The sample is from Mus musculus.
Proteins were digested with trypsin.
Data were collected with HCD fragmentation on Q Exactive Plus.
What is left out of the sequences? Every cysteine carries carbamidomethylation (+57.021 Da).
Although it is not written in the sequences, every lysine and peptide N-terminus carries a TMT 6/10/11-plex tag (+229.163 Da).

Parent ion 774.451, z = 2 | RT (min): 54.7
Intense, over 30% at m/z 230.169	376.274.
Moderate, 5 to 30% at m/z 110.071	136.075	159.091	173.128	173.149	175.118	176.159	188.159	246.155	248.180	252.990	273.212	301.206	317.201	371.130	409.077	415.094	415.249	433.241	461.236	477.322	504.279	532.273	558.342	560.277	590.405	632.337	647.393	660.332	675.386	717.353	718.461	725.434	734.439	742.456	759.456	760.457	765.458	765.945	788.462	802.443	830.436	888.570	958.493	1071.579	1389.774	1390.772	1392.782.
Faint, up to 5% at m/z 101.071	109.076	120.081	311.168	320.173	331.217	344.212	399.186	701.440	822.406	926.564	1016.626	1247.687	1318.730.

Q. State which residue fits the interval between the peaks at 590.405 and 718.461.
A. The spacing comes out at 128.056. That corresponds to glutamine (Q), residue mass 128.059.

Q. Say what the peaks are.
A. 101.071 = Q immonium; 230.169 = whole tag; 273.212 = a1; 301.206 = b1; 376.274 = y1; 433.241 = a2; 461.236 = b2; 477.322 = y2; 504.279 = a3; 532.273 = b3; 590.405 = y3; 632.337 = a4; 660.332 = b4; 701.440 = y4-NH3; 717.353 = b5; 718.461 = y4; 802.443 = a6; 830.436 = b6; 888.570 = y6; 958.493 = b7; 1016.626 = y7; 1071.579 = b8; 1247.687 = y9

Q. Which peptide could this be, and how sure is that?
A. ACAQGLQLTK
Assignment confidence: very high
Other contenders: none close

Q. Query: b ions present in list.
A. b1, b2, b3, b4, b5, b6, b7 and b8.

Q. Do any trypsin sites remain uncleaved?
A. The peptide contains none.

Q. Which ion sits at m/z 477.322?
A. m/z 477.322 is identified as y2, representing the last 2 residues (TK), charge 1+.